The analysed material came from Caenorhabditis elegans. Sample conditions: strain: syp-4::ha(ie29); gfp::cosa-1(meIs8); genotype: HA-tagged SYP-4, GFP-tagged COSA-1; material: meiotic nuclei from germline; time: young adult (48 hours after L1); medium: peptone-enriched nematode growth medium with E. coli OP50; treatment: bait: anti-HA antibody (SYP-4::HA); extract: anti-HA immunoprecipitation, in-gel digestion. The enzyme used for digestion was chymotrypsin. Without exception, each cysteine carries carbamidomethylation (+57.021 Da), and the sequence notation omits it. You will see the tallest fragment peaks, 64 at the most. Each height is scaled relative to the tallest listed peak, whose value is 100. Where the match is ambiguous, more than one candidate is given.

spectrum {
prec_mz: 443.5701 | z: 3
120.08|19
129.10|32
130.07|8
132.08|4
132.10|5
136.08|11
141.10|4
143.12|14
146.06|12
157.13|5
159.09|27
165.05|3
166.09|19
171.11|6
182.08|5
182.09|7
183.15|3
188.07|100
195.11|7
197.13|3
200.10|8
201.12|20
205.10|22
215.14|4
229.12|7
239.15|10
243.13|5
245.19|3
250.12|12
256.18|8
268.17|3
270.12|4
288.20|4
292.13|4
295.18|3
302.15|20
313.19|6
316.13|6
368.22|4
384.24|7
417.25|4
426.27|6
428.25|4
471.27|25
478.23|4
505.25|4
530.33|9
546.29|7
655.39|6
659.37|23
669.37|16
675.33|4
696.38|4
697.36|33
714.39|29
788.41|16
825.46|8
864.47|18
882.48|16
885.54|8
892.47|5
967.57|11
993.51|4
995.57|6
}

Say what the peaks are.
205.10  y1 +W
256.18  b2 +VR
384.24  b3 +Q
471.27  b4 +S
697.36  b6 +PE
825.46  b7 +K
882.48  b8 +G
995.57  b9 +L
316.13  y2-H2O
239.15  b2-NH3
120.08  b2-NH3^2
864.47  b8-H2O
669.37  a6
967.57  a9
428.25  internal EKGL
159.09  imm W

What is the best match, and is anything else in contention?
VRQSPEKGLEW (secure)

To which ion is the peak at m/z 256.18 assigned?
Identity of m/z 256.18: b2 - the first 2 residues (VR), charge 1+.